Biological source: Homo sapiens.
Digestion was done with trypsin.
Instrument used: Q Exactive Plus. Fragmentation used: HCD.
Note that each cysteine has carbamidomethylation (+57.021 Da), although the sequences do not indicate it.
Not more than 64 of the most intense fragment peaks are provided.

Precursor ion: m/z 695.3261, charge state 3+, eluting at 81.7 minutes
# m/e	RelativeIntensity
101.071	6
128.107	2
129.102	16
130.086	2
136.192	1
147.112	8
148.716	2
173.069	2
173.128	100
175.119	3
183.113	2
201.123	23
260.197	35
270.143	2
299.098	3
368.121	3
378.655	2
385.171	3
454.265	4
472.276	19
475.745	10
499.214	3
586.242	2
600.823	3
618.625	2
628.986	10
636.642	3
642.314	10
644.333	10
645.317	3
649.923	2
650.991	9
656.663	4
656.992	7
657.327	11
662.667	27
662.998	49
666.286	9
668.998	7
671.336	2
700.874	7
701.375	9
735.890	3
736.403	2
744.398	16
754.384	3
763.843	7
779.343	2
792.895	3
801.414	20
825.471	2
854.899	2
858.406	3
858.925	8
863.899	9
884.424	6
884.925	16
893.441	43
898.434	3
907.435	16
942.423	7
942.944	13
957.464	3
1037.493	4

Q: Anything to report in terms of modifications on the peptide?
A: Yes - phosphorylation on S3.

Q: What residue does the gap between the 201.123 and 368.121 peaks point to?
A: The gap amounts to 166.998; the matching residue is serine (S) with phosphorylation at residue mass 166.998.

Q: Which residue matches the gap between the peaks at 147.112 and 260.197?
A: gap=113.085; residue=leucine or isoleucine (L/I); residue mass=113.084

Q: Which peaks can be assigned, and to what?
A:
173.128 → a2
662.998 → precursor-H3PO4+++ isotope
893.441 → y17-H3PO4++
260.197 → y2
662.667 → precursor-H3PO4+++
201.123 → b2
801.414 → y15++
472.276 → y4
129.102 → y1-H2O
744.398 → y14++
644.333 → y12++
701.375 → y13++ isotope
863.899 → b17-H3PO4++
858.925 → y16++
147.112 → y1
700.874 → y13++
942.423 → y17++
454.265 → y4-H2O
368.121 → b3
792.895 → y15-NH3++
600.823 → y11++
499.214 → b5-H3PO4
385.171 → b4-H3PO4
735.890 → y14-NH3++
270.143 → b3-H3PO4
586.242 → b6-H3PO4
130.086 → y1-NH3
183.113 → b2-H2O

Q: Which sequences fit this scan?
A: TVS[Phospho]DNSLSNSRGEGKPDLK
Reliability: 0.99

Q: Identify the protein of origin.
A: Formin-binding protein 1 (FNBP1, Q96RU3), residues 294 to 312.